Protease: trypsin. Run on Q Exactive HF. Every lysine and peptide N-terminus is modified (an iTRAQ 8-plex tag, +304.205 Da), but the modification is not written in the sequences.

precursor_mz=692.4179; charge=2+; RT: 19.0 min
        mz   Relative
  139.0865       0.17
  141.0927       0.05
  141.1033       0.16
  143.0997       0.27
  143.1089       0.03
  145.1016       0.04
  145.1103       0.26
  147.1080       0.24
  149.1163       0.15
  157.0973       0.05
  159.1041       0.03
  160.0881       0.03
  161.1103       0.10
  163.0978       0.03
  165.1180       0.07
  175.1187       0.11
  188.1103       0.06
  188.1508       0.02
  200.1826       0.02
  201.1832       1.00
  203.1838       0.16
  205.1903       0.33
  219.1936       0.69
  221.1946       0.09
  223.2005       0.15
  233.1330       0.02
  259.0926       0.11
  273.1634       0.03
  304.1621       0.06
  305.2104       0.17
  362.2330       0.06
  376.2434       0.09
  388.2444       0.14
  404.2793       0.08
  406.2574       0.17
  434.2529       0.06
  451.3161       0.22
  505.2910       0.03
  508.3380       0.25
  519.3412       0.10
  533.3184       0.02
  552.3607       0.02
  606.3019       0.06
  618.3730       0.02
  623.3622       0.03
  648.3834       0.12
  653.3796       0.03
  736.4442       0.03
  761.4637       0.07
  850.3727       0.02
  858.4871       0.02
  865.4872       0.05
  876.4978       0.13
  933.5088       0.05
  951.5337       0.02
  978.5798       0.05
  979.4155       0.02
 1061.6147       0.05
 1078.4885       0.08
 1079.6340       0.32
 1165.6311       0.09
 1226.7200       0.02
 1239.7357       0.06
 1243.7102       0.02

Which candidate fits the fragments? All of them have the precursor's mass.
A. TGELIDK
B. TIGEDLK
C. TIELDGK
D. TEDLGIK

Option C. Compare the matched b and y ions: 4 for A, 6 for B, 12 for C and 4 for D.

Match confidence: 99%
Peaks accounted for: 508.3380 y2, 451.3161 y1, 406.2574 b1, 305.2104 tag ion, 876.4978 b5, 648.3834 b3, 519.3412 b2, 761.4637 b4, 978.5798 y6, 865.4872 y5, 933.5088 b6, 623.3622 y3, 736.4442 y4, 858.4871 b5-H2O